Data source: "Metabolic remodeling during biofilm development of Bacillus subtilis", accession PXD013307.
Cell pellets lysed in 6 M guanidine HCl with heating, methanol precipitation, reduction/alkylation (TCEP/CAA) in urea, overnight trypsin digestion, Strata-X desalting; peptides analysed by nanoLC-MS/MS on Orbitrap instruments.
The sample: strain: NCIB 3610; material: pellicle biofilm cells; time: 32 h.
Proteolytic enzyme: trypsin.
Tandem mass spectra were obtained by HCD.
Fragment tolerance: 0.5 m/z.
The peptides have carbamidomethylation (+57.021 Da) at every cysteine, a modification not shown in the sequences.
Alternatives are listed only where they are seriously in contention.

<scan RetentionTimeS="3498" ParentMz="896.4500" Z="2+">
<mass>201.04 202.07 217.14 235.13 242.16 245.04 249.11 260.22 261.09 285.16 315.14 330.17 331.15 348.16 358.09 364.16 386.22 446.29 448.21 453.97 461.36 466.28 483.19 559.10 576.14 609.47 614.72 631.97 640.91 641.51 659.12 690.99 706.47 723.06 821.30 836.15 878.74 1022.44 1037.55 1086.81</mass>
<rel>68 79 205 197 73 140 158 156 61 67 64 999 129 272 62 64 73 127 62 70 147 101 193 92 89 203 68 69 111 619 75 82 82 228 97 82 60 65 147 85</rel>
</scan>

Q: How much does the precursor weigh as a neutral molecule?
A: The value is 1790.885 Da, the product of (m/z − 1.00728) and 2.

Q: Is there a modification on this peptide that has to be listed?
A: Yes, report oxidation on M6.

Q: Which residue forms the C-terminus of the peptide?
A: That is lysine (K).

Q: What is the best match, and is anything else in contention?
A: FSLYPM[Oxidation]TDDFISVIK 0.99

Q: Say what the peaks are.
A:
217.14 → b2-H2O
235.13 → b2
242.16 → y2-H2O
260.22 → y2
330.17 → b3-H2O
348.16 → b3
446.29 → y4
483.19 → a4
641.51 → y11++
706.47 → y6
723.06 → y12++
1037.55 → y9

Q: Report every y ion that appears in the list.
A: y2, y4, y6, y9, y11 and y12.